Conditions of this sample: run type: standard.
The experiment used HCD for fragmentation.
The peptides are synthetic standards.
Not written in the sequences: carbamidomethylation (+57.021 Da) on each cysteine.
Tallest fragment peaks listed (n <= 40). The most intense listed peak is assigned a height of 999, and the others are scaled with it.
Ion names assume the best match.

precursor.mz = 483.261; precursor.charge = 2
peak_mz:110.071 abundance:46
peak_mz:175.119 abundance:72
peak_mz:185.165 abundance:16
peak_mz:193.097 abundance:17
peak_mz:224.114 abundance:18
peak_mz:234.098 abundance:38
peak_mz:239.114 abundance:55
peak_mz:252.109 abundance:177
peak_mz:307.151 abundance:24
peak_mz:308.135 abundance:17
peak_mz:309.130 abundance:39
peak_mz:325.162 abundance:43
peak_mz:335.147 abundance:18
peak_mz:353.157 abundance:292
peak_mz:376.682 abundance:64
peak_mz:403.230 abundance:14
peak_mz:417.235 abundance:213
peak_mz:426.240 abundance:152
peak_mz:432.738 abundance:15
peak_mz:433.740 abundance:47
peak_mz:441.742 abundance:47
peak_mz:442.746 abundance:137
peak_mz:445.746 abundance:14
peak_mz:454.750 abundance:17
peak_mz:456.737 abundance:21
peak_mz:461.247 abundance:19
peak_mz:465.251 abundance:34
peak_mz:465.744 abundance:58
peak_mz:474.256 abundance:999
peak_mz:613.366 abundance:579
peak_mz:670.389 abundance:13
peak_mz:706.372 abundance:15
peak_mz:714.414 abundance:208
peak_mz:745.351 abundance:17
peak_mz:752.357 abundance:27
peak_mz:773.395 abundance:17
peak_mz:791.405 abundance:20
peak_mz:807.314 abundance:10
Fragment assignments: y(1) 175.119, y(3) 403.230, y(5) 613.366, y(6) 714.414, y(7) 2+ 426.240, y(8) 2+ 454.750, b(3) 252.109, b(4) 353.157, b(8) 791.405, y(7)-H2O 2+ 417.235, y(8)-H2O 2+ 445.746, b(3)-H2O 234.098, b(4)-H2O 335.147, b(8)-H2O 773.395, a(3) 224.114, a(4) 325.162, parent-H2O 2+ 474.256, int(HT) 239.114, imm H 110.071
Match: GGHTPILDR
Confidence: 99%
Theoretical neutral mass: 964.5090 Da; Share of listed intensity explained: 82%; Bond coverage: 6 of 8; Precursor neutral mass: 964.507 Da